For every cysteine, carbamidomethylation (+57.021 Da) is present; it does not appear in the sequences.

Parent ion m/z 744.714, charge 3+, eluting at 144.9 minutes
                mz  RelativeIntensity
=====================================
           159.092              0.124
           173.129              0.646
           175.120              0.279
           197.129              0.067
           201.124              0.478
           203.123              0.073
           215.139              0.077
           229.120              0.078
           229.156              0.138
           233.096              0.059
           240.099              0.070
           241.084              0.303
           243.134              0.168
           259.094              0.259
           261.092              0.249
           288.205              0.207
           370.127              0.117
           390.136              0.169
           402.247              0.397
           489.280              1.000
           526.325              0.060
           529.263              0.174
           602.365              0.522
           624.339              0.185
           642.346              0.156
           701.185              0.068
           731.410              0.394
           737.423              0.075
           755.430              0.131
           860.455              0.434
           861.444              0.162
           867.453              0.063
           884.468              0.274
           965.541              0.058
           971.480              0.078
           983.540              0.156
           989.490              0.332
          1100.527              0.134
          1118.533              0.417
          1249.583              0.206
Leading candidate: TVEQALLEVMEEEELSNLR (0.99)
Modifications: none; Formula: C94H158N24O36S; Monoisotopic mass: 2231.0991 Da; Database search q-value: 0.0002; Protein's organism: Nematostella vectensis; Observed mass: 2231.120 Da; Residues the ladder does not order: T1-V2, E3-A5
Ions assigned:
mz,ion
173.13,a2
175.12,y1
201.12,b2
215.14,int. LE-CO
229.12,int. VE
233.10,int. ME-CO
241.08,int. EE-H2O
243.13,int. LE
259.09,int. EE
261.09,int. ME
288.21,y2
390.14,int. MEE
402.25,y3
489.28,y4
529.26,b5
602.37,y5
624.34,b6-H2O
642.35,b6
731.41,y6
737.42,b7-H2O
755.43,b7
860.46,y7
867.45,b8-NH3
884.47,b8
965.54,b9-H2O
971.48,y8-H2O
983.54,b9
989.49,y8
1100.53,y9-H2O
1118.53,y9
1249.58,y10

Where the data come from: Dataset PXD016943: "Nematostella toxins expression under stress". The origin of the sample is Nematostella vectensis. The sample: material: whole polyps (3 females pooled); strain: North Carolina population; treatment: control (20 °C, normal conditions). The digest was prepared with trypsin. Which instrument and fragmentation? Q Exactive and HCD.